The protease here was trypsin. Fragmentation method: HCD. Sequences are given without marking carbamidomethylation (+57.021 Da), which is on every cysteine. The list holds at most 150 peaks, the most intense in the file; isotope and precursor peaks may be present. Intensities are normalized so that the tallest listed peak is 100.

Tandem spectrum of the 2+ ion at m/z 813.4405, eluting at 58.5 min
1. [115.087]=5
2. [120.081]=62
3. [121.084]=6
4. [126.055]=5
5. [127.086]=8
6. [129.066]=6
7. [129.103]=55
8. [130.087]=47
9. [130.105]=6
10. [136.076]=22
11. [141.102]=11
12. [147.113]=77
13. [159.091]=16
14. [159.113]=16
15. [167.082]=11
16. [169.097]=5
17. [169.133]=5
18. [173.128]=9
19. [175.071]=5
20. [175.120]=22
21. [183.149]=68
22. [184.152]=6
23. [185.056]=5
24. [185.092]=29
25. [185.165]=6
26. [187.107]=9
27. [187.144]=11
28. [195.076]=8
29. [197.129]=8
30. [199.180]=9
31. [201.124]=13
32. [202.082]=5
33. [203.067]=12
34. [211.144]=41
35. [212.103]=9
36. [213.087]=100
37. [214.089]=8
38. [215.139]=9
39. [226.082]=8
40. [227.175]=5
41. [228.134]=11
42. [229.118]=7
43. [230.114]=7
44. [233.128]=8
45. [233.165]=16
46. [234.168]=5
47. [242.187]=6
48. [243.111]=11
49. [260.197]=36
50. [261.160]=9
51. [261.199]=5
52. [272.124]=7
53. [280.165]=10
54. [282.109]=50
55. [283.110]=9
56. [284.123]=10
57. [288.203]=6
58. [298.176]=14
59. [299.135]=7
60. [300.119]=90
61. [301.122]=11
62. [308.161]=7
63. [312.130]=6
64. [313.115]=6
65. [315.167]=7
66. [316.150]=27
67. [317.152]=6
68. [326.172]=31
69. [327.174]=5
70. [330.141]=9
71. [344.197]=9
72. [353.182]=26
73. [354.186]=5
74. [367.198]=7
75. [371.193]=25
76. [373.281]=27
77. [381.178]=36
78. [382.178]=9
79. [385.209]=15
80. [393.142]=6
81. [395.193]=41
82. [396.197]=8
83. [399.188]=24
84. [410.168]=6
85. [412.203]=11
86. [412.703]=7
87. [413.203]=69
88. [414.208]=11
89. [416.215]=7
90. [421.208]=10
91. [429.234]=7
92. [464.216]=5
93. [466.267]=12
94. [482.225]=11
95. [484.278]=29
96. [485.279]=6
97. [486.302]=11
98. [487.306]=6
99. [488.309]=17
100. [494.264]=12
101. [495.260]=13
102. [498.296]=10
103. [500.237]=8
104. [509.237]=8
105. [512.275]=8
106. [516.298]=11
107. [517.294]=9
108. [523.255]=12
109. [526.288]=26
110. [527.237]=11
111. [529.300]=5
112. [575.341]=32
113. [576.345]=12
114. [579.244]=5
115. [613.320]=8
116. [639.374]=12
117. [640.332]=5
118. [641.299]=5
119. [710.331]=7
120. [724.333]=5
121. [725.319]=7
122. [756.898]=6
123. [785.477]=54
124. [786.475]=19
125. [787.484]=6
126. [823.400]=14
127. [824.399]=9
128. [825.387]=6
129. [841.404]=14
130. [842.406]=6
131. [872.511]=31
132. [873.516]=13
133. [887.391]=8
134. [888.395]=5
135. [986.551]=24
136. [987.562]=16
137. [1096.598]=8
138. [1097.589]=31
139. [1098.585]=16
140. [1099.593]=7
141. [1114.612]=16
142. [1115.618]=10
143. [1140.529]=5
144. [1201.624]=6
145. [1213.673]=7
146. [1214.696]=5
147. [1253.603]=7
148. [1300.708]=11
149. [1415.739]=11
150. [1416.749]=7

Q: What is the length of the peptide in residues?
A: 15 residues long.

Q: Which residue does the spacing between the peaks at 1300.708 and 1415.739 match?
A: Gap: 115.031 | Match: aspartate (D) | Residue mass: 115.027

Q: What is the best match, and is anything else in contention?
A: LPDSVQNSPISDLLK
Est. probability: 0.99
Alternative assignments: none found

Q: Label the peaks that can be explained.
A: 300.12 = PDS internal | 147.11 = y1 | 413.20 = b4 | 183.15 = a2 | 129.10 = y1-H2O | 785.48 = y7 | 282.11 = PDS-H2O internal | 130.09 = y1-NH3 | 395.19 = b4-H2O | 211.14 = b2 | 260.20 = y2 | 575.34 = y5 | 1097.59 = y10-NH3 | 326.17 = b3 | 872.51 = y8 | 484.28 = a5 | 316.15 = ISD internal | 373.28 = y3 | 526.29 = PISDL internal | 399.19 = PDSV internal | 986.55 = y9 | 786.48 = y7 isotope | 488.31 = y4 | 1114.61 = y10 | 987.56 = y9 isotope | 1098.59 = y10-NH3 isotope | 385.21 = a4 | 823.40 = b8-H2O | 841.40 = b8 | 298.18 = a3 | 873.52 = y8 isotope | 494.26 = b5-H2O | 639.37 = PISDLL internal | 576.35 = y5 isotope | 414.21 = b4 isotope | 1300.71 = y12 | 301.12 = PDS internal isotope | 1415.74 = y13 | 1115.62 = y10 isotope | 330.14 = QNS internal | 283.11 = PDS-H2O internal isotope | 824.40 = b8-H2O isotope | 512.28 = b5 | 1096.60 = y10-H2O | 396.20 = b4-H2O isotope | 1213.67 = y11 | 308.16 = b3-H2O | 429.23 = ISDL internal | 315.17 = SVQ internal | 1253.60 = b12 | 299.14 = NSP internal | 1416.75 = y13 isotope | 1099.59 = y10-NH3 2nd isotope | 485.28 = a5 isotope | 842.41 = b8 isotope | 242.19 = y2-H2O | 184.15 = a2 isotope | 312.13 = QNS-H2O internal | 317.15 = ISD internal isotope | 756.90 = y14^2 | 130.11 = y1-H2O isotope | 787.48 = y7 2nd isotope | 327.17 = b3 isotope | 261.20 = y2 isotope | 640.33 = b6

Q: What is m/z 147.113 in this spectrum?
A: mz=147.113; ion=y1; description=the last residue (K), charge 1+